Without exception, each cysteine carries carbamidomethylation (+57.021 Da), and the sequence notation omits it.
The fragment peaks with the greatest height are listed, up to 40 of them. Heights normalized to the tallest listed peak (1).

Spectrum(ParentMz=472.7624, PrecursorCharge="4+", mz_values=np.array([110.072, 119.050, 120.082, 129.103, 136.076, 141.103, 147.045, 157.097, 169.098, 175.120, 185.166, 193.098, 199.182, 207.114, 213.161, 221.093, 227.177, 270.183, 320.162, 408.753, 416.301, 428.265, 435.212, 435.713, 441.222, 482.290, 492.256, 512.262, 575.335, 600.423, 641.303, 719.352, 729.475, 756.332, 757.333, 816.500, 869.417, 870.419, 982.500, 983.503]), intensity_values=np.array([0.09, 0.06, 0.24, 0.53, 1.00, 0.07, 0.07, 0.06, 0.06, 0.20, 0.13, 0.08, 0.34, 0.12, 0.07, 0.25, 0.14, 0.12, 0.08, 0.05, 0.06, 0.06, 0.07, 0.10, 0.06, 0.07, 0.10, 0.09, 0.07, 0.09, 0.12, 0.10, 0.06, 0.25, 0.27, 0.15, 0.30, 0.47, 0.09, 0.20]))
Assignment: VKPAPDETSFSEALLKR
Confidence in the match: high
Modified residues: none
Calculated monoisotopic mass: 1887.0102 Da
Mass error: +5.5 ppm
Bonds covered: 6 of 16
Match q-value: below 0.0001
Source protein: Interleukin enhancer-binding factor 2 (ILF2, Q12905)
Position in protein: 44-60
Protein's organism: Homo sapiens
Measured neutral mass: 1887.020 Da
Peak assignments: {"120.08": "imm F", "175.12": "y1", "408.75": "y7²⁺", "416.30": "y3", "482.29": "y8²⁺", "600.42": "y5", "729.48": "y6", "816.50": "y7"}

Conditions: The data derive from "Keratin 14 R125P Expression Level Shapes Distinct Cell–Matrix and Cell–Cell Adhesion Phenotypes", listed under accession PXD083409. Species of origin: Homo sapiens. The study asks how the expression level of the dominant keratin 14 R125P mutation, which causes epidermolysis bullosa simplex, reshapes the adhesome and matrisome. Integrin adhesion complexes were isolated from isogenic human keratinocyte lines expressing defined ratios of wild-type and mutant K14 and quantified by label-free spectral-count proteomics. Sample conditions: material: integrin adhesion complexes from keratinocytes; time: 72 h culture; extract: DTBP-crosslinked integrin adhesion complex isolation, in-gel trypsin digestion. Digest: trypsin. MS used: Q Exactive HF.